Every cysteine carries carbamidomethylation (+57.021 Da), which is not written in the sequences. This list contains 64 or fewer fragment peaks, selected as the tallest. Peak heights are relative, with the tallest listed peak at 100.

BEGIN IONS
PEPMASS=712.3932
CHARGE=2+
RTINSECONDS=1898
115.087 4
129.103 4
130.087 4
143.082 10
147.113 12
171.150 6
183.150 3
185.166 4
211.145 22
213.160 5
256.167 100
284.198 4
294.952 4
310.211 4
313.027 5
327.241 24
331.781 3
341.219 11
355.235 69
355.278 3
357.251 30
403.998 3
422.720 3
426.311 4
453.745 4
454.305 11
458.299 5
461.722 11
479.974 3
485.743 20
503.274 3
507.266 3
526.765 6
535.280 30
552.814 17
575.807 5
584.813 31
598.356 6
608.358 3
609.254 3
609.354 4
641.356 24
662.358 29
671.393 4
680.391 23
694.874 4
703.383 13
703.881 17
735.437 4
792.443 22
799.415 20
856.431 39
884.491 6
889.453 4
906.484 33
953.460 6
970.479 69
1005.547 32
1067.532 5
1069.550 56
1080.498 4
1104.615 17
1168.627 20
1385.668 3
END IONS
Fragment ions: 147.113 = y1 +K; 357.251 = y3 +PL; 458.299 = y4 +T; 662.358 = y6 +GM(ox); 799.415 = y7 +H; 856.431 = y8 +G; 970.479 = y9 +N; 485.743 = y9++; 1069.550 = y10 +V; 535.280 = y10++; 1168.627 = y11 +V; 584.813 = y11++; 641.356 = y12++ +I; 143.082 = b2 +AA; 256.167 = b3 +I; 355.235 = b4 +V; 454.305 = b5 +V; 1067.532 = b11; 129.103 = y1-H2O; 130.087 = y1-NH3; 598.356 = y6-CH4SO; 792.443 = y8-CH4SO; 906.484 = y9-CH4SO; 953.460 = y9-NH3; 453.745 = y9-CH4SO++; 1005.547 = y10-CH4SO; 526.765 = y10-NH3++; 1104.615 = y11-CH4SO; 552.814 = y11-CH4SO++; 575.807 = y11-H2O++; 609.354 = y12-CH4SO++; 115.087 = a2; 327.241 = a4; 426.311 = a5; 680.391 = p-CH4SO++; 703.383 = p-H2O++; 703.881 = p-NH3++; 183.150 = int. PL-CO; 185.166 = int. IV-CO; 211.145 = int. PL; 213.160 = int. IV; 284.198 = int. AIV
Putative peptide: AAIVVNGHGM(ox)TPLK
How sure: high, 99%
Chemical formula: C62H106N18O18S
Monoisotopic mass: 1422.7653 Da
Error: +4.6 ppm
Bonds covered: 10 of 13
Species: Homo sapiens
Observed mass: 1422.772 Da
Order taken from the database: G9-M10, P12-L13

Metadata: The origin of the sample is Homo sapiens. Enzyme: trypsin. Ion dissociation was performed by HCD.